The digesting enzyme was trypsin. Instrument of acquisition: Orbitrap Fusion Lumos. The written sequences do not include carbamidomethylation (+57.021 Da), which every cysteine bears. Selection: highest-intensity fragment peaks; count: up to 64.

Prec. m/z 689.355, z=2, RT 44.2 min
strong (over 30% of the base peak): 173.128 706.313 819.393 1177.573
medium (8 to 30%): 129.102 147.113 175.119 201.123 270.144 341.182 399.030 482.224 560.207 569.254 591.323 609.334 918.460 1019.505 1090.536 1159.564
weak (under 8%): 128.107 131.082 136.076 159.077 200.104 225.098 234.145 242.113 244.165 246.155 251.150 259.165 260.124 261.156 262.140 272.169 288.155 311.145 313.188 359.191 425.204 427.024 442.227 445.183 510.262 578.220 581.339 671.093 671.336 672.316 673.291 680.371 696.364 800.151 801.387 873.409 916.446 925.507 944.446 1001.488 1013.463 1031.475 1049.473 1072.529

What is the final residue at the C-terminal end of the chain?
The residue is lysine (K).

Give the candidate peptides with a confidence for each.
TVSATVLHSGYDK, probability 99%

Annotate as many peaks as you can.
y1 (147.113); y2 (262.140); y3 (425.204); y4 (482.224); y5 (569.254); y6 (706.313); y7 (819.393); y8 (918.460); y9 (1019.505); y9++ (510.262); y10 (1090.536); y11 (1177.573); b2 (201.123); b3 (288.155); b4 (359.191); y1-H2O (129.102); y7-H2O (801.387); y9-H2O (1001.488); y10-H2O (1072.529); y11-H2O (1159.564); b3-H2O (270.144); b4-H2O (341.182); b5-H2O (442.227); a2 (173.128); SA-CO internal (131.082); SA internal (159.077); HS internal (225.098); SAT-H2O internal (242.113); LH internal (251.150); SAT internal (260.124); HSGY internal (445.183); imm. Y (136.076)

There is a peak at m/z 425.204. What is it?
The peak at m/z 425.204 belongs to y3, i.e. the last 3 residues (YDK), charge 1+.

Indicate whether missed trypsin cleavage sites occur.
Zero.